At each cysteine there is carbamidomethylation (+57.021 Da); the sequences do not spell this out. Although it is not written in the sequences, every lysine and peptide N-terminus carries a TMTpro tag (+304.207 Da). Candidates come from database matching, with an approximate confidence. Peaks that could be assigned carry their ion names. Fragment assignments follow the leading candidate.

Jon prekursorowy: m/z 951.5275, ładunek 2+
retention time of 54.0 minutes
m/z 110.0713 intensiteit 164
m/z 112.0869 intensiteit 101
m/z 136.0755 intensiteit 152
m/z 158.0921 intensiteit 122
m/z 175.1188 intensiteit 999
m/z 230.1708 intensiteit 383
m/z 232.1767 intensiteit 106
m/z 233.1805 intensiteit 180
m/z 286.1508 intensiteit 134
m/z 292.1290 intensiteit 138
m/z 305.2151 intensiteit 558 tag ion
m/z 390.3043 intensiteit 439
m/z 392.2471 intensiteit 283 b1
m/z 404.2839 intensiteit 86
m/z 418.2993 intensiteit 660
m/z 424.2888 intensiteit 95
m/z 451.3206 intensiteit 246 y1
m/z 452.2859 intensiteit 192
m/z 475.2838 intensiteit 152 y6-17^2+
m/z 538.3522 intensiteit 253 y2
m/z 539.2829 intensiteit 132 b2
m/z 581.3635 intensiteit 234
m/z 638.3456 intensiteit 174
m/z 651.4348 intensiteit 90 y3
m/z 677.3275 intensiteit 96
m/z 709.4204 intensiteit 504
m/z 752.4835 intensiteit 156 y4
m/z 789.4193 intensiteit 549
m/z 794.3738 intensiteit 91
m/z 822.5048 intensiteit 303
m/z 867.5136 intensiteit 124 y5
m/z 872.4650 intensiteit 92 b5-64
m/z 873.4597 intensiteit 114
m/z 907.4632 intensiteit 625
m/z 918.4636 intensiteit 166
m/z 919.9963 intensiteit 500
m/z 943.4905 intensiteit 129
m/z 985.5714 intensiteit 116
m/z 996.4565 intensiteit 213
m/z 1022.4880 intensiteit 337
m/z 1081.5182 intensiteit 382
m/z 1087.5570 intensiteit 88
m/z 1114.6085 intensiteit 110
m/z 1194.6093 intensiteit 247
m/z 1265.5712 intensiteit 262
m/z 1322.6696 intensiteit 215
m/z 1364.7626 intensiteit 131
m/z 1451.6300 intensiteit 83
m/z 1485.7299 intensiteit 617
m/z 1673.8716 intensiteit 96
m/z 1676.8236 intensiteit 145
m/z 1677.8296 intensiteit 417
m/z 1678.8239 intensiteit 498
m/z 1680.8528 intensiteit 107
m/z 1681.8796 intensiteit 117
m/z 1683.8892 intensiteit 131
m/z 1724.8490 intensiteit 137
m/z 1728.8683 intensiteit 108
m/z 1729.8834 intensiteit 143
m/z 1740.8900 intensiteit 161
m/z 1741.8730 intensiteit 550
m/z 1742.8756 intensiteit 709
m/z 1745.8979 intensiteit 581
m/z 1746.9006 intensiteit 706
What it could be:
#1 SM(ox)PWNVDTLSK	90%
Calculated mass: 1901.0214 Da
Mass error: +10.0 ppm
Cleavages seen: 7 of 10
Species: Homo sapiens
Neutral mass: 1901.040 Da
Residues whose order the peaks leave open: P3-V6

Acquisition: Biological source: Homo sapiens. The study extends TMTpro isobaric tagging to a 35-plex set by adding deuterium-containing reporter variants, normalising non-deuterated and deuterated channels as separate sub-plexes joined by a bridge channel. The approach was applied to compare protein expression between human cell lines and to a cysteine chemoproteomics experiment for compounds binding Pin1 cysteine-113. Conditions of this sample: material: cells. Cleaved with trypsin. Fragmented using HCD.